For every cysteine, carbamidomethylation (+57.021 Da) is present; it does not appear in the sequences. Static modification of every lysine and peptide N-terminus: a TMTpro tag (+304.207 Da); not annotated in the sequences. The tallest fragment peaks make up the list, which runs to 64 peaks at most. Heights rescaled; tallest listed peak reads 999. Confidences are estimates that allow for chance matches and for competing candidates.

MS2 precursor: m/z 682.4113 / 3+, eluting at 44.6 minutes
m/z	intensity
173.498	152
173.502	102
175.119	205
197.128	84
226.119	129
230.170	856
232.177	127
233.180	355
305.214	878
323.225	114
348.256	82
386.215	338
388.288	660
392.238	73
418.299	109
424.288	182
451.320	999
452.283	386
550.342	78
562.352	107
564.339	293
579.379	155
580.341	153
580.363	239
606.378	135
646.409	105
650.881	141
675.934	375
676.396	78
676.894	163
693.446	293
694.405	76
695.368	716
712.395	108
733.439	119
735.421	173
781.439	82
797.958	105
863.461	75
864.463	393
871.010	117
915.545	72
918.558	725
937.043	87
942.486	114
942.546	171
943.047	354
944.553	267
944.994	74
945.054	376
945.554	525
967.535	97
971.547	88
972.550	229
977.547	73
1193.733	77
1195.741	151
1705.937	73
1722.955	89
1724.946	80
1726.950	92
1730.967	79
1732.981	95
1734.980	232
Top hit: FQDKPQLEK
P(correct): 99%
PTMs: only the fixed ones
Chemical formula: C75[13C]21H156N16[15N]6O25
Precursor error: -0.9 ppm
Intensity explained: 41%
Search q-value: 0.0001
Stretches of unproven order: P5-Q6
Fragment assignments:
- y1, 451.320
- tag ion, 305.214
- y5, 918.558
- b3, 695.368
- b1, 452.283
- y6^2+, 675.934
- b4^2+, 564.339
- y3, 693.446
- y2, 580.363
- a1, 424.288
- b6^2+, 676.894
- b2, 580.341
- b7^2+, 733.439
- y2-H2O, 562.352
- b8^2+, 797.958
- int(QDK), 676.396

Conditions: The sample was taken from Rattus norvegicus. Sample conditions: material: whole brain. The proteins were cleaved with trypsin. Measured on Orbitrap Fusion (HCD).